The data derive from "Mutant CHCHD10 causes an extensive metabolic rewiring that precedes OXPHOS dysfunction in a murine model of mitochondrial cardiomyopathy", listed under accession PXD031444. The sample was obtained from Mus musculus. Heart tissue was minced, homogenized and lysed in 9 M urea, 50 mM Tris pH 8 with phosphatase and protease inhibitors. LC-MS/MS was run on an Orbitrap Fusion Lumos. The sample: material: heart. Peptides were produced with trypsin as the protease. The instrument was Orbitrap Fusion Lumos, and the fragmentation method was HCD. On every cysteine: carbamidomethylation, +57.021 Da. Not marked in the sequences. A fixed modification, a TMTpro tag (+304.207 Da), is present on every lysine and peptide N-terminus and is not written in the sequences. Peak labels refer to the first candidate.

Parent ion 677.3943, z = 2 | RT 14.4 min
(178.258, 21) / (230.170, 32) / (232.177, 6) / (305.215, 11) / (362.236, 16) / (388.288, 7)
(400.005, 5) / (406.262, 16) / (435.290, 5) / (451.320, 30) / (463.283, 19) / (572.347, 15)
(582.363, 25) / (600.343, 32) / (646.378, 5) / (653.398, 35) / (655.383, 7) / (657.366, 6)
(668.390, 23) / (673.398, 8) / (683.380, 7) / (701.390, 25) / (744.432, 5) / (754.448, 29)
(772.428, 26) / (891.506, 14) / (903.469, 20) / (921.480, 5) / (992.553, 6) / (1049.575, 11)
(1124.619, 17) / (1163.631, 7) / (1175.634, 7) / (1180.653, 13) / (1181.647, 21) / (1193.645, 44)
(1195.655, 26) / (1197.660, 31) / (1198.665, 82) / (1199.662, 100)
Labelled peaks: [(451.320, "y1 +K"), (582.363, "y2 +M"), (653.398, "y3 +A"), (754.448, "y4 +T"), (891.506, "y5 +H"), (992.553, "y6 +T"), (362.236, "b1 +G"), (463.283, "b2 +T"), (600.343, "b3 +H"), (701.390, "b4 +T"), (772.428, "b5 +A"), (903.469, "b6 +M"), (683.380, "b4-H2O"), (435.290, "a2"), (572.347, "a3"), (673.398, "a4"), (744.432, "a5"), (668.390, "prec-H2O^2"), (305.215, "intact tag")]
Call: GTHTAMK - 0.99
Elemental formula: C46[13C]14H102N12[15N]4O16S | Monoisotopic mass: 1352.7732 Da | Error: +0.7 ppm | Bond coverage: 6 of 6 | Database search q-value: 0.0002